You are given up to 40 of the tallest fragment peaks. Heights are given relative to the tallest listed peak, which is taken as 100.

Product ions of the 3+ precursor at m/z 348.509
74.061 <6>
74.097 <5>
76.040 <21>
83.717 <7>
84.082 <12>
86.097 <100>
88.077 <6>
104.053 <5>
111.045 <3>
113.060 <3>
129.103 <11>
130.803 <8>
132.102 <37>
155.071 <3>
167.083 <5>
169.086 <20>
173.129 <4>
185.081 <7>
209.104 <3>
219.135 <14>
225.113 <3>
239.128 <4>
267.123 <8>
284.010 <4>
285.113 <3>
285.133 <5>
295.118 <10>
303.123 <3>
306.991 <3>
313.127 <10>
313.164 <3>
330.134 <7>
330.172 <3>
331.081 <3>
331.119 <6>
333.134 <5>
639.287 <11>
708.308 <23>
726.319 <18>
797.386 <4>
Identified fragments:
74.061  a1
86.097  imm L/I
132.102  y1
219.135  y2
639.287  b5
708.308  b6-H2O
726.319  b6
Candidate peptides:
1. THREDSVSL	firm
Mods: none
Explained intensity: 50%
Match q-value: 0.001
Protein's organism: Homo sapiens
Residues the ladder does not order: T1-D5

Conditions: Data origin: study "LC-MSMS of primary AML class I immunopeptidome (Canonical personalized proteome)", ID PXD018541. The sample originates from Homo sapiens. Sample conditions: material: leukemic blasts; clinical group: acute myeloid leukemia; extract: MHC class I peptides. Digestion protocol: none (no protease). The instrument was Q Exactive HF.